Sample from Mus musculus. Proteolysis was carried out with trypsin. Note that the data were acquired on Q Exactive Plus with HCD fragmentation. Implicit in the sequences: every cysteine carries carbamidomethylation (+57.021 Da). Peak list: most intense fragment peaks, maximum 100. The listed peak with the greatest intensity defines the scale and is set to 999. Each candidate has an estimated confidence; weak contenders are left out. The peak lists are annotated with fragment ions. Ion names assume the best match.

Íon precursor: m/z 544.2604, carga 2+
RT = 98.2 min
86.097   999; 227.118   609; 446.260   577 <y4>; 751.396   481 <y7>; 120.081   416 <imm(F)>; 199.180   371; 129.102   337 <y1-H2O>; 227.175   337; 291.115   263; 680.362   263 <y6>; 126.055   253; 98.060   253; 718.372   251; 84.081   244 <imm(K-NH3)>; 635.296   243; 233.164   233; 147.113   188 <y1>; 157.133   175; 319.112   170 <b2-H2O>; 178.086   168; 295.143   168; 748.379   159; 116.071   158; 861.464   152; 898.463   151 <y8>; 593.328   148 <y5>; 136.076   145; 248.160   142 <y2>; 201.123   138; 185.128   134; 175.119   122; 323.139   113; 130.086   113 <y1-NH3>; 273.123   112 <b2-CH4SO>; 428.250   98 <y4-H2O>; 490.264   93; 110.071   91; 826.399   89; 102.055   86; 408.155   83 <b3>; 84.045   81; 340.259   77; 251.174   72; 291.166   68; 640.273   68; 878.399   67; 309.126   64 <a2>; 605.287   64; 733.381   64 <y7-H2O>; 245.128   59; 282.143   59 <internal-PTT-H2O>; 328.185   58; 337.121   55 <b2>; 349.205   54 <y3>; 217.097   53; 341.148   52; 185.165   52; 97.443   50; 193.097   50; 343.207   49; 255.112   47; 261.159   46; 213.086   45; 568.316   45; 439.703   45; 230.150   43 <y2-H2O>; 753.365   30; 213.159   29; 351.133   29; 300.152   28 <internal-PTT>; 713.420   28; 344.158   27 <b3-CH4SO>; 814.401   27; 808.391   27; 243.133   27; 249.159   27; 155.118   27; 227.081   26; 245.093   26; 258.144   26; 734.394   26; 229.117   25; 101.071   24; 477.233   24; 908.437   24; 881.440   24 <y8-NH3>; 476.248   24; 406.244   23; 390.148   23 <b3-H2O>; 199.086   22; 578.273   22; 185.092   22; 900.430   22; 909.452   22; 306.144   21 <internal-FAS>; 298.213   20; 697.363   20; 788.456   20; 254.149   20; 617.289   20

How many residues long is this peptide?
The peptide is 9 residues long.

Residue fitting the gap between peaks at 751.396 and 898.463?
Peak-to-peak difference 147.067; matches phenylalanine (F), residue mass 147.068.

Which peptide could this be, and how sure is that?
(ac)-M(ox)FASFPTTK
Probability correct: 90%

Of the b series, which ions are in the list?
b2 and b3.

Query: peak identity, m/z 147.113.
The peak at m/z 147.113 is assigned to y1, which represents the last residue (K), charge 1+.

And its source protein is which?
Hemoglobin subunit alpha (Hba, P01942), residues 33 to 41; number of other genes with the same peptide: 8.